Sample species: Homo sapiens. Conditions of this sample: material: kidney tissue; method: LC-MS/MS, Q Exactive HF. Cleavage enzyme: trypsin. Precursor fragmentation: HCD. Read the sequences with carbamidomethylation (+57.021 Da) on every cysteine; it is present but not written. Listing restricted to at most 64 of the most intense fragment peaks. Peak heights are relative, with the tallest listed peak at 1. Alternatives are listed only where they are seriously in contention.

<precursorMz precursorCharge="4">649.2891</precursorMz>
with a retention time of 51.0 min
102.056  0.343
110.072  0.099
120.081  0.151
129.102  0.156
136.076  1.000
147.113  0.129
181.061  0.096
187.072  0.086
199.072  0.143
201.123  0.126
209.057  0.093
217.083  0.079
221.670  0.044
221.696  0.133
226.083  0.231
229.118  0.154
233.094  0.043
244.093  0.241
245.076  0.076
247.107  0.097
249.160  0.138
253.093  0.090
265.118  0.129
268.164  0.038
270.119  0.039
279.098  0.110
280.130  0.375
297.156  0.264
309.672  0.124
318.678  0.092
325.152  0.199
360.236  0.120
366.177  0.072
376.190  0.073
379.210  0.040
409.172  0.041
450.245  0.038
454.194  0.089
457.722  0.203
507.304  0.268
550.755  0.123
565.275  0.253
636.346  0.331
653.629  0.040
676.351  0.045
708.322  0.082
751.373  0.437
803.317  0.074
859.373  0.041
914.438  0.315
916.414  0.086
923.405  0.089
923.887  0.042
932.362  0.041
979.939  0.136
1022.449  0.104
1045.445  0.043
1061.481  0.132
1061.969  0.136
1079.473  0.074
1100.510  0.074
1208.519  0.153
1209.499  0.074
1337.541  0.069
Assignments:
ion	m/z
a1	102.056
imm(F)	120.081
y1-H2O	129.102
imm(Y)	136.076
y1	147.113
internal-GE	187.072
internal-ES-H2O	199.072
internal-VE-CO	201.123
internal-ES	217.083
b2-H2O	226.083
internal-VE	229.118
b2	244.093
internal-DE	245.076
internal-YD	279.098
y5-H2O++	309.672
y5++	318.678
b3-H2O	325.152
y3	360.236
y6++	376.190
b4-H2O	454.194
y7++	457.722
y4	507.304
y9++	550.755
y5	636.346
y16+++	653.629
y6	751.373
y7	914.438
y15++	923.405
y16++	979.939
y17++	1061.481
y9	1100.510
Peptide: ENVEYIEREESDGEYDEFGRK picked at isotope +1
Confidence: 90%
Modified residues: none
Calculated monoisotopic mass: 2592.1252 Da
Share of listed intensity explained: 65%
From protein: Zinc finger Ran-binding domain-containing protein 2 (ZRANB2, O95218)
Position in protein: 110-130
Neutral mass: 2593.127 Da (M+1 peak)
Residues the ladder does not order: E1-N2, V3-E4, E7-D12, G13-E14, G19-R20